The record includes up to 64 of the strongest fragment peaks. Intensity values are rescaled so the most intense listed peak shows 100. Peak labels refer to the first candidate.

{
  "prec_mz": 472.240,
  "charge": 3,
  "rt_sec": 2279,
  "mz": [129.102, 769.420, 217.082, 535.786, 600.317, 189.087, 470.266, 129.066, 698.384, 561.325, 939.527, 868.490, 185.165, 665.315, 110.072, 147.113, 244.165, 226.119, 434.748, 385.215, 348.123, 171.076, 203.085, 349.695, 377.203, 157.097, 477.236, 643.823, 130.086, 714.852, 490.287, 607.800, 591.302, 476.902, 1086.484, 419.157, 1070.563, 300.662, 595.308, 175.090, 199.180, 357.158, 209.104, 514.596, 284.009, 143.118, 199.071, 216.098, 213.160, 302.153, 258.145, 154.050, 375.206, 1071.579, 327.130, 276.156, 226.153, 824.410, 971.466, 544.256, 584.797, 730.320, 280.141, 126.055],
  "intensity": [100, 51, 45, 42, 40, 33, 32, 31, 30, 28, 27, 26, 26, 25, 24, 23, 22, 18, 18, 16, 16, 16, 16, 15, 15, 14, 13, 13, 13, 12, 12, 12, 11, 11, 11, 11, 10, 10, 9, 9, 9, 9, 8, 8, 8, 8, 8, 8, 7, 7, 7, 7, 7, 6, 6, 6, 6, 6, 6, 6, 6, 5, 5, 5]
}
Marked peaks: 147.113 (y1 +K) | 276.156 (y2 +E) | 377.203 (y3 +T) | 490.287 (y4 +L) | 561.325 (y5 +A) | 698.384 (y6 +H) | 349.695 (y6++) | 769.420 (y7 +A) | 385.215 (y7++) | 868.490 (y8 +V) | 434.748 (y8++) | 939.527 (y9 +A) | 470.266 (y9++) | 1070.563 (y10 +M) | 535.786 (y10++) | 643.823 (y12++ +SE) | 129.066 (b2 +GA) | 216.098 (b3 +S) | 129.102 (y1-H2O) | 130.086 (y1-NH3) | 258.145 (y2-H2O) | 591.302 (y11-H2O++) | 327.130 (b4-H2O) | 175.090 (int(MA-CO)) | 189.087 (int(SE-CO)) | 199.071 (int(SE-H2O)) | 203.085 (int(MA)) | 209.104 (int(AH)) | 217.082 (int(SE)) | 280.141 (int(AHA)) | 302.153 (int(MAV)) | 348.123 (int(SEM)) | 419.157 (int(ASEM)) | 110.072 (imm(H))
Peptide call: GASEMAVAHALTEK (90%)
Chemical formula: C59H99N17O21S
Intensity explained: 68%
Measured neutral mass: 1413.698 Da
Order not shown by the fragments: G1-A2

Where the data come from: Sample source (organism): Homo sapiens. How were the ions fragmented? By HCD.